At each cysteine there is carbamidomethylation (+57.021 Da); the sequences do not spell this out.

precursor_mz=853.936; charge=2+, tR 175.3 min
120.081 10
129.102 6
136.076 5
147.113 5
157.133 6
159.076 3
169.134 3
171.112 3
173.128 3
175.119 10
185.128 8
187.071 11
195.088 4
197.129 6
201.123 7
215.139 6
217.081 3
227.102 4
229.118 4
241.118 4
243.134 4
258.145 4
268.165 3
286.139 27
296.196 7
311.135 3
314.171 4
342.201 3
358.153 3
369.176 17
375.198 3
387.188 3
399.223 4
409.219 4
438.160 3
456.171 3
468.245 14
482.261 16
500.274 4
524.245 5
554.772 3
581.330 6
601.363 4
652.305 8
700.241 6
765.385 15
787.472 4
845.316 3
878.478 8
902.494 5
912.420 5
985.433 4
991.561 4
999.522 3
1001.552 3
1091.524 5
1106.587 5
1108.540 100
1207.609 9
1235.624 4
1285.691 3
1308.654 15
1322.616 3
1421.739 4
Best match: DAVITVPVFFN[Deamidated]QAER
Est. probability: 50%
Other contenders: DAVITVPVFFNQ[Deamidated]AER (prob. 45%)
Protein: Hypoxia up-regulated protein 1 (HYOU1, Q9Y4L1)
Location: 171-185
Taxon: Homo sapiens
Interpreted peaks under the best match: {"1108.54": "y9", "286.14": "b3", "482.26": "b5-H2O", "1308.65": "y11", "187.07": "b2", "175.12": "y1", "120.08": "imm F", "1207.61": "y10", "296.20": "int. VPV", "201.12": "int. TV", "197.13": "int. VP", "215.14": "int. IT", "581.33": "b6-H2O", "912.42": "y7", "1091.52": "y9-NH3", "500.27": "b5", "258.15": "a3", "1421.74": "y12", "399.22": "b4", "173.13": "int. TV-CO", "169.13": "int. VP-CO", "171.11": "int. AV", "375.20": "y3", "159.08": "a2", "554.77": "y9++"}

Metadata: The biological material was derived from Homo sapiens. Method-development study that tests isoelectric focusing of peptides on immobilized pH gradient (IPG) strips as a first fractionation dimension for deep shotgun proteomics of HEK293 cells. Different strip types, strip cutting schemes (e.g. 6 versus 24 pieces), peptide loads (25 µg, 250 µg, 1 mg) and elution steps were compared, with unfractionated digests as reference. Sample conditions: run type: fraction series; strain: HEK293; material: cells; dose: 250 µg peptide; fraction: 02. The digest was prepared with trypsin. Note that fragmentation was by HCD.